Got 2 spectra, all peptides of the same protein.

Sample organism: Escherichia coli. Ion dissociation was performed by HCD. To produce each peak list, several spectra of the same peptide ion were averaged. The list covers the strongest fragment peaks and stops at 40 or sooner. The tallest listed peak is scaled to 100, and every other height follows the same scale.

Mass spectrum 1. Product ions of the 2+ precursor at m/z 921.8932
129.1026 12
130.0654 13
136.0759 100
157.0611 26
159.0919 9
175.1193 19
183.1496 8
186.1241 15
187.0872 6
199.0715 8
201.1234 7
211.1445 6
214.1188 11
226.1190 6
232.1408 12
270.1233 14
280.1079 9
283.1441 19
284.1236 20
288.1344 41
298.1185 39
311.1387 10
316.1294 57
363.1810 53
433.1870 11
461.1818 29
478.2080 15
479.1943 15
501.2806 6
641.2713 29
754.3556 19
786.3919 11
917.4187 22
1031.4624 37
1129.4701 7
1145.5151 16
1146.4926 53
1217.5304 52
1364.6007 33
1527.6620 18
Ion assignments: 136.0759 [Imm-Y], 159.0919 [Imm-W], 175.1193 [y1], 232.1408 [y2], 283.1441 [YF-CO internal], 288.1344 [a2], 298.1185 [b2-H2O], 311.1387 [YF internal], 316.1294 [b2], 363.1810 [y3], 461.1818 [b3-H2O], 478.2080 [y4], 479.1943 [b3], 641.2713 [y5], 754.3556 [y6], 917.4187 [y7], 1031.4624 [y8], 1129.4701 [y9-NH3], 1146.4926 [y9], 1217.5304 [y10], 1364.6007 [y11], 1527.6620 [y12]
Likeliest peptide: EWYFAN[+0.9840]NYIYDMGR
Certainty: almost certain

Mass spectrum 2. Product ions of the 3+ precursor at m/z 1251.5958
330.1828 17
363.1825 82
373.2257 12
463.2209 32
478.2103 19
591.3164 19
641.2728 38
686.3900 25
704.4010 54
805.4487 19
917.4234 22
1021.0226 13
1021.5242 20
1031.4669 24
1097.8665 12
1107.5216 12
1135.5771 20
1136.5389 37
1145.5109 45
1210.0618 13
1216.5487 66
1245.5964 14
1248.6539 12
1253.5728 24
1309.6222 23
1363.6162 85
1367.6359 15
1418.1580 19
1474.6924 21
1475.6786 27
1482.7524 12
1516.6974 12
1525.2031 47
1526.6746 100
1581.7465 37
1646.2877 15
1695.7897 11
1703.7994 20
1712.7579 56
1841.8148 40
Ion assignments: 330.1828 [b3-H2O], 363.1825 [y3], 373.2257 [PFK internal], 463.2209 [b4], 478.2103 [y4], 591.3164 [b5], 641.2728 [y5], 686.3900 [b6-H2O], 704.4010 [b6], 805.4487 [b7], 917.4234 [y7], 1021.0226 [b18++], 1021.5242 [b18++ M+1], 1031.4669 [y8], 1107.5216 [y17++], 1135.5771 [b10], 1145.5109 [y9], 1216.5487 [y10], 1245.5964 [prec-H2O+++], 1248.6539 [b11], 1309.6222 [y21++], 1363.6162 [y11], 1482.7524 [b13], 1516.6974 [y25-NH3++], 1525.2031 [y25++], 1526.6746 [y12], 1581.7465 [y26++], 1712.7579 [y13], 1841.8148 [y14]
Likeliest peptide: FSIDKLTNTDLSFGPFKEWYFANNYIYDMGR
Certainty: almost certain

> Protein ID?
Nucleoside-specific channel-forming protein Tsx (tsx, P0A927).

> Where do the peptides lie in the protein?
FSIDKLTNTDLSFGPFKEWYFANNYIYDMGR (106-136), EWYFANNYIYDMGR (123-136).

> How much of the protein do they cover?
31 of the 294 residues, or 11%.